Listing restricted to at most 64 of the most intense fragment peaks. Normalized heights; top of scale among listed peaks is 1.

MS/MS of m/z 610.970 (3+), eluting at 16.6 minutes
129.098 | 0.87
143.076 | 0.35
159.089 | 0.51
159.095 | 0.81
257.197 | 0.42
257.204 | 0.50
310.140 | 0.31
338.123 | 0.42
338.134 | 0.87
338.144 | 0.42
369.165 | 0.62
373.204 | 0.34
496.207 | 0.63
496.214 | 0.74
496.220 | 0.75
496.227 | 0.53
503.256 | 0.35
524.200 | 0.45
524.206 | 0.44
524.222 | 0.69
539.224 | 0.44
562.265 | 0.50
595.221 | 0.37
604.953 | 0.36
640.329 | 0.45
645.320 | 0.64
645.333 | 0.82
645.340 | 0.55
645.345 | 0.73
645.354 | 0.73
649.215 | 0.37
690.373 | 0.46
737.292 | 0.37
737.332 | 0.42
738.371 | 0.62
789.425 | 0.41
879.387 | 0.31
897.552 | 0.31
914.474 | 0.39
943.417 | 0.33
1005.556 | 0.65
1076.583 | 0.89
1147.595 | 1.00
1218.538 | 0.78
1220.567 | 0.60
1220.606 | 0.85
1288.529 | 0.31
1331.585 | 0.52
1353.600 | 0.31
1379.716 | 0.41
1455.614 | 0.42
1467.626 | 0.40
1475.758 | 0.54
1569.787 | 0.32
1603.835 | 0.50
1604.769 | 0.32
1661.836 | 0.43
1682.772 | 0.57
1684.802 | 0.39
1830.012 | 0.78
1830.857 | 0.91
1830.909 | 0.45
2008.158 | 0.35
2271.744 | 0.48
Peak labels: 159.089 (imm(W)), 338.134 (b_3-H2O+), 503.256 (y_9++), 524.206 (b_4-H2O+), 562.265 (y_5+), 604.953 (p-H2O+++), 645.340 (y_13++), 690.373 (y_6+), 737.332 (b_7-H2O+), 738.371 (y_14++), 789.425 (y_7+), 1005.556 (y_9+), 1076.583 (y_10+), 1147.595 (y_11+), 1475.758 (y_14+), 1604.769 (y_15+), 1684.802 (y_16-NH3+), 1830.857 (p+)
First choice: EPEWAAAASEVKEQTKG (99%)
Calculated monoisotopic mass: 1829.8796 Da
Share of listed intensity explained: 30%
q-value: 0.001
Order not shown by the fragments: E1-P2, S9-E10, E13-G17

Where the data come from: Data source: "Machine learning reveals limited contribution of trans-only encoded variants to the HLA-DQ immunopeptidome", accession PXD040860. The sample was sourced from Homo sapiens. Experimental condition: run type: fraction series; strain: IHW09013; material: HLA-homozygous B lymphoblastoid cells; medium: RPMI with 15% fetal bovine serum and sodium pyruvate; extract: HLA-DQ-bound peptides (SPVL3 antibody affinity eluate); fraction: RP-HPLC fraction 21. The experiment did not involve protease digestion of the sample. Recorded on TripleTOF 5600.